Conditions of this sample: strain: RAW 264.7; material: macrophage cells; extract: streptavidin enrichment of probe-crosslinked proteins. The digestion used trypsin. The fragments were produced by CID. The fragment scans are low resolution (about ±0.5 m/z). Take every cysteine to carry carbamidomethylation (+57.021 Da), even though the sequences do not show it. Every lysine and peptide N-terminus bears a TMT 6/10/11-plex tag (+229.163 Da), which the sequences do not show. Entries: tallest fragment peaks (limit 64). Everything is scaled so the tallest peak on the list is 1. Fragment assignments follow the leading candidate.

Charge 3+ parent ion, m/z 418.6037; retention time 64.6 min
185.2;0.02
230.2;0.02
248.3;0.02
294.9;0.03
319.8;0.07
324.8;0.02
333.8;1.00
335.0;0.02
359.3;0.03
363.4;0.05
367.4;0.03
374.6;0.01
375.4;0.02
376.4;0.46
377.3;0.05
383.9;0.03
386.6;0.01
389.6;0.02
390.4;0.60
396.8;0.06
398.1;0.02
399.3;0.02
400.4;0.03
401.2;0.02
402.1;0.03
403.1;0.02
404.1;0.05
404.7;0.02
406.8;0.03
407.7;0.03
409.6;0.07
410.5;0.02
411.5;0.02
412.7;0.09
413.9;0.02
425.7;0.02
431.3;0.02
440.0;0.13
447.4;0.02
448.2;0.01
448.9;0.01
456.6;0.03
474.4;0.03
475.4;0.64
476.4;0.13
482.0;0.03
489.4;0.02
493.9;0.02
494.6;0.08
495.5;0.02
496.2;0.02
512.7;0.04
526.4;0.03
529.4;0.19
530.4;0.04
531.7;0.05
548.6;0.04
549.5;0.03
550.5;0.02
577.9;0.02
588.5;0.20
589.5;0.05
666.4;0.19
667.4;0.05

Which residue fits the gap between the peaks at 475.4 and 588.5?
That is a gap of 113.1, so it matches leucine or isoleucine (L/I) (residue mass 113.1).

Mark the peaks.
333.8 is b4(2+), 363.4 is y4(2+), 376.4 is y1, 377.3 is y1 M+1, 390.4 is b5(2+), 412.7 is p-H2O(3+), 440.0 is b6(2+), 475.4 is y2, 476.4 is y2 M+1, 529.4 is b3, 530.4 is b3 M+1, 588.5 is y3, 589.5 is y3 M+1, 666.4 is b4, 667.4 is b4 M+1

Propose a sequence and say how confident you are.
EIGHLVK
Est. probability: 95%

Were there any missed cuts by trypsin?
No missed sites.

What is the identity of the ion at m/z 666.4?
m/z 666.4 is due to b4, that is, the first 4 residues (EIGH), charge 1+.